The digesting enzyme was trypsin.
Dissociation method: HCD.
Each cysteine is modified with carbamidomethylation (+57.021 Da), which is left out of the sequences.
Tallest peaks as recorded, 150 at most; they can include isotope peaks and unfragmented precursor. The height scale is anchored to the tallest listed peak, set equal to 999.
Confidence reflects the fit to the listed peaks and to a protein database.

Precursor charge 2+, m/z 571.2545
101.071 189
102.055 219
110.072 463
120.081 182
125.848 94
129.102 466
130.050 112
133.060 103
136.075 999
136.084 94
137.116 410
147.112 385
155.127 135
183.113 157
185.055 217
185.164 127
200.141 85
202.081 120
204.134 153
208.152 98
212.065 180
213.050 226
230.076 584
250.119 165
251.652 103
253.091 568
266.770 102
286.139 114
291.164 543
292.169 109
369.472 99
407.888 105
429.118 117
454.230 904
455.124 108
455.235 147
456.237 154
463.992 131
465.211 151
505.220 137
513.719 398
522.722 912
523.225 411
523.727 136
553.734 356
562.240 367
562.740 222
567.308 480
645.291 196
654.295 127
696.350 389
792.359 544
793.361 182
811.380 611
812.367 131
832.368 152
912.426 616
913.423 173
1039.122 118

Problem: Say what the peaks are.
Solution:
y1 +K 147.11
y2 +G 204.13
y3 +S 291.16
y4 +Y 454.23
y5 +I 567.31
y6 +E 696.35
y7 +N[+0.9840] 811.38
y8 +T 912.43
b2 +DN 230.08
y1-H2O 129.10
y9-NH3 2+ 505.22
b2-H2O 212.07
b2-NH3 213.05
b4-NH3 429.12
a2 202.08
precursor-H2O 2+ 562.24
Imm-E 102.06
Imm-Y 136.08
y3 isotope 292.17
y4 isotope 455.24
precursor-H2O 2+ isotope 562.74
y8 isotope 913.42

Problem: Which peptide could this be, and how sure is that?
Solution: DNTN[+0.9840]EIYSGK
Confidence in the match: 99%

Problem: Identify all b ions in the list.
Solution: b2.

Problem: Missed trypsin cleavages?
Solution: No, none.

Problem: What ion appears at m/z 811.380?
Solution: mz=811.380; ion=y7; description=the last 7 residues (NEIYSGK), charge 1+

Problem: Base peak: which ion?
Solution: m/z: 136.075 | Ion: Imm-Y | Description: the immonium ion of tyrosine